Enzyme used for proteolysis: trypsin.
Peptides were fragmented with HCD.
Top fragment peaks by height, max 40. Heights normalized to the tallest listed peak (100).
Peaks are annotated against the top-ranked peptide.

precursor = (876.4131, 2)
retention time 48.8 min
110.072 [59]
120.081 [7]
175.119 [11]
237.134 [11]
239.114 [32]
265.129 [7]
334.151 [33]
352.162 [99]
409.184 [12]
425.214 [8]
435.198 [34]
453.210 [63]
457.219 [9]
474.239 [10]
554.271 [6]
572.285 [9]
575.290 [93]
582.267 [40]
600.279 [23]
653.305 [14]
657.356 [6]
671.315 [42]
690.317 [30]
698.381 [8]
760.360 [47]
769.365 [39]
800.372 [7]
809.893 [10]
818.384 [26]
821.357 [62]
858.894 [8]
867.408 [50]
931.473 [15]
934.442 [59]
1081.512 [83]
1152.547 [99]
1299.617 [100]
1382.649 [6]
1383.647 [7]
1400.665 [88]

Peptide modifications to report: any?
Modifications to report: none.

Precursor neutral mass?
1750.812 Da, i.e. (m/z − 1.00728) × 2.

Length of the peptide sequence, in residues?
15 amino acid residues.

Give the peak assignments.
y1 +R = 175.119, y4 +GNQ = 474.239, y5 +T = 575.290, y6 +D = 690.317, y7 +M = 821.357, y8 +I = 934.442, y9 +F = 1081.512, y10 +A = 1152.547, y11 +F = 1299.617, y12 +T = 1400.665, y13^2+ +H = 769.365, b3 +DVH = 352.162, b4 +T = 453.210, b5 +F = 600.279, b6 +A = 671.315, b7 +F = 818.384, b8 +I = 931.473, y4-17 = 457.219, y12-18 = 1382.649, y12-17 = 1383.647, y13-18^2+ = 760.360, y14-18^2+ = 809.893, b3-18 = 334.151, b4-18 = 435.198, b5-18 = 582.267, b6-18 = 653.305, b7-18 = 800.372, a4 = 425.214, a5 = 572.285, prec-18^2+ = 867.408, internal VH = 237.134, internal HT = 239.114, Imm-H = 110.072, Imm-F = 120.081

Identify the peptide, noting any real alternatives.
DVHTFAFIMDTGNQR [confident]

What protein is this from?
Amyloid beta precursor protein binding family B member 2 (APBB2, Q92870), residues 665 to 679.

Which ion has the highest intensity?
The m/z 1299.617 peak is y11, meaning the last 11 residues (FAFIMDTGNQR), charge 1+.

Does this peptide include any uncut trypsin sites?
Zero missed sites.